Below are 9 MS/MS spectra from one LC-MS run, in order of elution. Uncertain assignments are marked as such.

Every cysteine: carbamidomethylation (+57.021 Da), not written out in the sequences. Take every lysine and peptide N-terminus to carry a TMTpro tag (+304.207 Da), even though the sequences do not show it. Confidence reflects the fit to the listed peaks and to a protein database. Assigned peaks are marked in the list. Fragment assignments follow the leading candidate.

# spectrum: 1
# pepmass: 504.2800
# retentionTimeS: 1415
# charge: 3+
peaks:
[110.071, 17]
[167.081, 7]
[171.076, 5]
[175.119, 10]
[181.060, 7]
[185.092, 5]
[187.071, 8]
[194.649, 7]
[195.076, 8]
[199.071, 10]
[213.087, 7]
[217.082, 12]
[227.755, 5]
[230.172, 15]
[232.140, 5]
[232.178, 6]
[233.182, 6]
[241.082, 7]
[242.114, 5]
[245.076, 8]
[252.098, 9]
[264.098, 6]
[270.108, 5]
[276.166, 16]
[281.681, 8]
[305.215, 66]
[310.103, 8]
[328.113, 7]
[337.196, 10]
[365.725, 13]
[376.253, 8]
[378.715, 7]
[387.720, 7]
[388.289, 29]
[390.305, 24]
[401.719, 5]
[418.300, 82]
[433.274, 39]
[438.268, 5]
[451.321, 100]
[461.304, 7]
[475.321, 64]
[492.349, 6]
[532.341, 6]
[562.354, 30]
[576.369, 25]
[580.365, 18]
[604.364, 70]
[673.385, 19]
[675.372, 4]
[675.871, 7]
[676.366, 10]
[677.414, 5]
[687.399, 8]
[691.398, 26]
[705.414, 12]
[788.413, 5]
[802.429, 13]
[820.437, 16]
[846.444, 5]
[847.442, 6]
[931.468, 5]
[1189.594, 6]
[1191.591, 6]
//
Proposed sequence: unassigned

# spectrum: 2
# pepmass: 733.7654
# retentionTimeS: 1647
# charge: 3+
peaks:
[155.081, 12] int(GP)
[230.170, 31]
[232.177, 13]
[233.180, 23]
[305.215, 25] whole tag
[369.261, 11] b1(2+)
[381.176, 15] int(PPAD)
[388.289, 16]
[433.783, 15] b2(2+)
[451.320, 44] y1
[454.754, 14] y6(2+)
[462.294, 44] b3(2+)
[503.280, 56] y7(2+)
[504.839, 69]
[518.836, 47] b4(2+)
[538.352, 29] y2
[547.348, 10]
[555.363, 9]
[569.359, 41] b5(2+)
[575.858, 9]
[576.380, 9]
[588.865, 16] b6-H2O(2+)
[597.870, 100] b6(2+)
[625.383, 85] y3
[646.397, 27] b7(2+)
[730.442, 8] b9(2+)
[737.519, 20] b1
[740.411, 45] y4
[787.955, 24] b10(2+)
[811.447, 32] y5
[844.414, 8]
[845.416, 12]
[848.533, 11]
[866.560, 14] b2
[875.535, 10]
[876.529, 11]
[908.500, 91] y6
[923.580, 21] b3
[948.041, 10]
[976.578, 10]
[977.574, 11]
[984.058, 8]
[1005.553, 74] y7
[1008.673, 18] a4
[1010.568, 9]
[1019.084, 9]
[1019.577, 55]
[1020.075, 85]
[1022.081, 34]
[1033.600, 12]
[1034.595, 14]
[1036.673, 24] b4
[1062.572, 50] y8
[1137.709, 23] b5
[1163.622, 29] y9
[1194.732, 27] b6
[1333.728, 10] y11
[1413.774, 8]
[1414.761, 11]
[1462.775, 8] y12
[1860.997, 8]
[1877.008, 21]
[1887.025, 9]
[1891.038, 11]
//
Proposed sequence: KEGITGPPADSSK [99%]
Chemical formula: C78[13C]21H166N18[15N]6O30 | Calculated monoisotopic mass: 2198.2728 Da | Precursor mass error: +0.7 ppm | Backbone bonds with an ion: 12 of 12 | Order not shown by the fragments: none

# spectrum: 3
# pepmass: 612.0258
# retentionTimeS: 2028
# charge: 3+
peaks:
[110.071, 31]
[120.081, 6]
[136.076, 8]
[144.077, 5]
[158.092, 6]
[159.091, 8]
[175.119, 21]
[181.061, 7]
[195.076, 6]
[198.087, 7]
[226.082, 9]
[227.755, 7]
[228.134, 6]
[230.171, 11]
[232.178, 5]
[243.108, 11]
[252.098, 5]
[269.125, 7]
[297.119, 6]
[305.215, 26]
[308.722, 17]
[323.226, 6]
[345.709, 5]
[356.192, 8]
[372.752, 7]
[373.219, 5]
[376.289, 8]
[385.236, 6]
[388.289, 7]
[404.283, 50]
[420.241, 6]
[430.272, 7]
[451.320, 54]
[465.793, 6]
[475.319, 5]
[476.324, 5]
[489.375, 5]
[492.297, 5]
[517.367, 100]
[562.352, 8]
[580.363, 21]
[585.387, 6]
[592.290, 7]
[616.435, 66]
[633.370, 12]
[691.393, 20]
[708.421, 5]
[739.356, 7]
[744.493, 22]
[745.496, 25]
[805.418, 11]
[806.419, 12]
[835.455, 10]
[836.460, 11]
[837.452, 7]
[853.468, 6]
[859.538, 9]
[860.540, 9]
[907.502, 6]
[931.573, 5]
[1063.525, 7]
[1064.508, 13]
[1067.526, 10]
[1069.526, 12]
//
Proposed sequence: unassigned

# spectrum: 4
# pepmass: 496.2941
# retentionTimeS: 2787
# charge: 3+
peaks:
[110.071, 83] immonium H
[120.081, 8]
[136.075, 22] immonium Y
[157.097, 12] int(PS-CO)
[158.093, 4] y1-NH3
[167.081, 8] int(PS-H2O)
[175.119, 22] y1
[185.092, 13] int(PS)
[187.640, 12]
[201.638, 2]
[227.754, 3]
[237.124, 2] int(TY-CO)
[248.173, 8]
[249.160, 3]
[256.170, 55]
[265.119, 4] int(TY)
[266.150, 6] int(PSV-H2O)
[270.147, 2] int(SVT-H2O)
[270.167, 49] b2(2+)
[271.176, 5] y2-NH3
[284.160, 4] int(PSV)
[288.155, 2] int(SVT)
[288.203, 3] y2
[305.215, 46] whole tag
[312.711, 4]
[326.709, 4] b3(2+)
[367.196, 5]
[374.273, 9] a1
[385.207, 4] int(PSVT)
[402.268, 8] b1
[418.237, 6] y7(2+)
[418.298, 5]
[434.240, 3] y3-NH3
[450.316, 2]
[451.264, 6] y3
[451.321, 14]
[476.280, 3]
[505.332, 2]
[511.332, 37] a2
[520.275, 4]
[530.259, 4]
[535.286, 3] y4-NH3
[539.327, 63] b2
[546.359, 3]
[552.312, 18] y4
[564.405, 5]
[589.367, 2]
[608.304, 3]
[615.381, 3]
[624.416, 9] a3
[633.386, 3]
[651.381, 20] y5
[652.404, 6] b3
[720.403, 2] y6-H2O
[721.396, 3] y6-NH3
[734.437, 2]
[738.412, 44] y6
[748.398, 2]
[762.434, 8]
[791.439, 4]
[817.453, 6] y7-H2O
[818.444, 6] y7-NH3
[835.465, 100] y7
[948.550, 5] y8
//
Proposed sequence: PHLPSVTYLR [99%]
Chemical formula: C63[13C]7H112N16[15N]2O17 | Calculated monoisotopic mass: 1485.8628 Da | Precursor mass error: -1.6 ppm | Backbone bonds with an ion: 9 of 9 | Order not shown by the fragments: none

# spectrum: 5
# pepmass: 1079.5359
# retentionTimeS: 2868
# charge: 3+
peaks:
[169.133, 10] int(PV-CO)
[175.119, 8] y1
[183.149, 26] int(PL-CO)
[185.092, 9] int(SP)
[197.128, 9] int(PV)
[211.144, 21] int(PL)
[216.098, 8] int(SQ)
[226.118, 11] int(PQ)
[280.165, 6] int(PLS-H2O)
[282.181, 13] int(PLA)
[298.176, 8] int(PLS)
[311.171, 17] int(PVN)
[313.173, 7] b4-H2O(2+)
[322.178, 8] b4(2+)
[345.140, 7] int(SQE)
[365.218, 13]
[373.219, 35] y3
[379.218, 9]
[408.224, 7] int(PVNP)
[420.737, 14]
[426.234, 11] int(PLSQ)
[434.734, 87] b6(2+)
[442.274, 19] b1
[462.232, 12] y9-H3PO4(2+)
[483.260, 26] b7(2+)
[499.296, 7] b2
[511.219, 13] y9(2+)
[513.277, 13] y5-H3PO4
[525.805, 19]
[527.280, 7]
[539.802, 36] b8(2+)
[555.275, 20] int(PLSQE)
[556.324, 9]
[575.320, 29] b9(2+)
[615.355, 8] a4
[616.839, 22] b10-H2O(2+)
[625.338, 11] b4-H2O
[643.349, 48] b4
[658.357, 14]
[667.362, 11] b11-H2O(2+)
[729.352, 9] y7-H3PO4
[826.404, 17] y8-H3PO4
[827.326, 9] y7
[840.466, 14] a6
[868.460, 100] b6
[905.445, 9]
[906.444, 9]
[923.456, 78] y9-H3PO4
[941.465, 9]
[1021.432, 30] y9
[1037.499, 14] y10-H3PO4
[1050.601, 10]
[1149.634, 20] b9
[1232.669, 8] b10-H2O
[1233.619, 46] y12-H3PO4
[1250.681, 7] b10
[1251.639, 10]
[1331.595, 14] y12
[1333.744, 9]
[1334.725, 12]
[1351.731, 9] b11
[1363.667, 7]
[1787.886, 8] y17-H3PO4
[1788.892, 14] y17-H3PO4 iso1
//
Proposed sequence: HGGSPQPLATTPLSQEPVNPPSEAS[Phospho]PTR [98%]
Chemical formula: C130[13C]7H220N37[15N]2O49P | Calculated monoisotopic mass: 3235.5835 Da | Precursor mass error: +0.7 ppm | Backbone bonds with an ion: 14 of 27 | Order not shown by the fragments: G3-S4, P5-Q6, P12-E16, P17-N19, S22-S25, P26-T27

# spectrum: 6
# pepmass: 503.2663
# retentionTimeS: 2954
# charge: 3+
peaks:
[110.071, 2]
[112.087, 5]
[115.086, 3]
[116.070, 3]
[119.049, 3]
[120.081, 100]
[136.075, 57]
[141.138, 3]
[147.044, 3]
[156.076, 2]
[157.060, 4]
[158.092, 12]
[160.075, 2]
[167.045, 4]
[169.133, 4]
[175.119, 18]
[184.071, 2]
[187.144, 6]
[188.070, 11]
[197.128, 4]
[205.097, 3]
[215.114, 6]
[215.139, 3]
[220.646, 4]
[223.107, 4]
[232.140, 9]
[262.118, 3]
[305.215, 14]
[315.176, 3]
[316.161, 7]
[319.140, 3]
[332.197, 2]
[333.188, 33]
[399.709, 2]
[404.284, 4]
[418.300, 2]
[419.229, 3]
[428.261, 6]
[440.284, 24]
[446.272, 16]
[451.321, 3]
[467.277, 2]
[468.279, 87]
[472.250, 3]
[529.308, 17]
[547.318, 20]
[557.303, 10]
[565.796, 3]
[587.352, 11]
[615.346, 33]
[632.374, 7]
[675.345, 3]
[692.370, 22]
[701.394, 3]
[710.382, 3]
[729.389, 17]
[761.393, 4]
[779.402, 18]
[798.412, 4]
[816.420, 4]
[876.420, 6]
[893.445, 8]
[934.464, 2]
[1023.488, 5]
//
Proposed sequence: no reliable match

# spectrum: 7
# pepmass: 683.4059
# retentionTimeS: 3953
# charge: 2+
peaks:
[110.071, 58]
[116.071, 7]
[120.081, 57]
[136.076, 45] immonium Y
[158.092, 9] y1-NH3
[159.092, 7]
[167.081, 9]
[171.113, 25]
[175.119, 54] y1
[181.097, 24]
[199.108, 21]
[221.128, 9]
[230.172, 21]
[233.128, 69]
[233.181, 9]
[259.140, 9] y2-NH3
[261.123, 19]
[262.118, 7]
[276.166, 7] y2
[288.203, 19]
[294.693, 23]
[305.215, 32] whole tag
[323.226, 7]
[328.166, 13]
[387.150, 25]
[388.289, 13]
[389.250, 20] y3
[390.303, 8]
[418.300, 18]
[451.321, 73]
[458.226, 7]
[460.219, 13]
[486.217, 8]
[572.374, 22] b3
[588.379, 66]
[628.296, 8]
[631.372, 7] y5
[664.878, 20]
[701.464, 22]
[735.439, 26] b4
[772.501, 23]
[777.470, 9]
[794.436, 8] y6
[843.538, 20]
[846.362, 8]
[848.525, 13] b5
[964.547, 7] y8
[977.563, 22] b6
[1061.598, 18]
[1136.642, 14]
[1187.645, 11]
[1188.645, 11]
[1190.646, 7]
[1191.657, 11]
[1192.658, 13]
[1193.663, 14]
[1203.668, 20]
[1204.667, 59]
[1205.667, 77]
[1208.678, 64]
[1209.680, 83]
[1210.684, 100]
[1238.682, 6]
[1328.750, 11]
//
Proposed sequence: PGLYLELTR [99%]
Chemical formula: C57[13C]7H105N13[15N]2O17 | Calculated monoisotopic mass: 1364.7988 Da | Precursor mass error: -1.2 ppm | Backbone bonds with an ion: 7 of 8 | Order not shown by the fragments: G2-L3

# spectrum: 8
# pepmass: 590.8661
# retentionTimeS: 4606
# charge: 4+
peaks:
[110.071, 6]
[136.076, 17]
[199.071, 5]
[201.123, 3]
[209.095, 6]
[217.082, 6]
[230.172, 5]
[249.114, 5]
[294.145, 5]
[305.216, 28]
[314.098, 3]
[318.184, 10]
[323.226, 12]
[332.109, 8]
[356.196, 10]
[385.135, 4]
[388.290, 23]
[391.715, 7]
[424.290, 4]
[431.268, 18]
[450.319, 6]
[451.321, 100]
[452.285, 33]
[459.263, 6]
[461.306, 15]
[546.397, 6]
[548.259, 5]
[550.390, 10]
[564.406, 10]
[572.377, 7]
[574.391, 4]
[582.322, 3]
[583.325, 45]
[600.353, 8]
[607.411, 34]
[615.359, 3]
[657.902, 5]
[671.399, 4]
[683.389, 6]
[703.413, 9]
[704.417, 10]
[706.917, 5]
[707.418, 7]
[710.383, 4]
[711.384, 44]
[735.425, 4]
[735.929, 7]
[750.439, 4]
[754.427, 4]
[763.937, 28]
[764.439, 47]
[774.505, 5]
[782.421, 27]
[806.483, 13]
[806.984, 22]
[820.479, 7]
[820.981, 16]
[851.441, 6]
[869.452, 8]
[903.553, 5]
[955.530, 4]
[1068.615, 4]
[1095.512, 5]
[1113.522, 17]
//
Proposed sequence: not identified

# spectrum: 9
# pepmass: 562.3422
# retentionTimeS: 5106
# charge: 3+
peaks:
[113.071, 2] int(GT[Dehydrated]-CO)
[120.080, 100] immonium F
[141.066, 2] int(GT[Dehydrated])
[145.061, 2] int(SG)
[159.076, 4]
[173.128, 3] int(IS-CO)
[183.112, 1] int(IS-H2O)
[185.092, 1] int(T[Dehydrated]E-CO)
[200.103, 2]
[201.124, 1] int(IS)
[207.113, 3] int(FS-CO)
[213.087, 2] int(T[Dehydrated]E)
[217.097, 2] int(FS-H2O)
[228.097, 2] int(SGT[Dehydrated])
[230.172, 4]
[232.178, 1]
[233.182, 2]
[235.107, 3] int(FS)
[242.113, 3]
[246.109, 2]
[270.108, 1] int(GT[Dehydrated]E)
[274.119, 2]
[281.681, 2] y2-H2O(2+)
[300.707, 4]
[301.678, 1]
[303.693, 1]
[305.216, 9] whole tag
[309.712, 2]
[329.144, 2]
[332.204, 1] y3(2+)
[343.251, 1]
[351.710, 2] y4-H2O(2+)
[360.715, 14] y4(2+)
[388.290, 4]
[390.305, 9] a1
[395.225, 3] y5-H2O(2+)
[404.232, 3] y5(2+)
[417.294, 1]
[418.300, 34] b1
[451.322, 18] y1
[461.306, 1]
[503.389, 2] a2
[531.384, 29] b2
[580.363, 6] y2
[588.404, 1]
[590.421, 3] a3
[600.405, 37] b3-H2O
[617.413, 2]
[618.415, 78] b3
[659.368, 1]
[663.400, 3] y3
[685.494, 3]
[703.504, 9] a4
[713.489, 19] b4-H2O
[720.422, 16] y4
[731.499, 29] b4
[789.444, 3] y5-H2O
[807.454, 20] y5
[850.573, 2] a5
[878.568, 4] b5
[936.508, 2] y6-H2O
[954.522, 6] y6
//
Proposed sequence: IISIFSGT[Dehydrated]EK [90%]
Chemical formula: C66[13C]14H131N13[15N]4O21 | Calculated monoisotopic mass: 1684.0057 Da | Precursor mass error: -0.5 ppm | Backbone bonds with an ion: 9 of 9 | Order not shown by the fragments: none

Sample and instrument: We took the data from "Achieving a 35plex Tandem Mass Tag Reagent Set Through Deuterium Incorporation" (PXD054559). The sample comes from Homo sapiens. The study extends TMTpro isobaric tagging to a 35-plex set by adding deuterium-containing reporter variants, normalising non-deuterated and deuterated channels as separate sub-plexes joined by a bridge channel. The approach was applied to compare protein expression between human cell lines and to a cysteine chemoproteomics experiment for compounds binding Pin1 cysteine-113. The sample: material: cells. Digested with trypsin. The spectra were recorded with HCD fragmentation.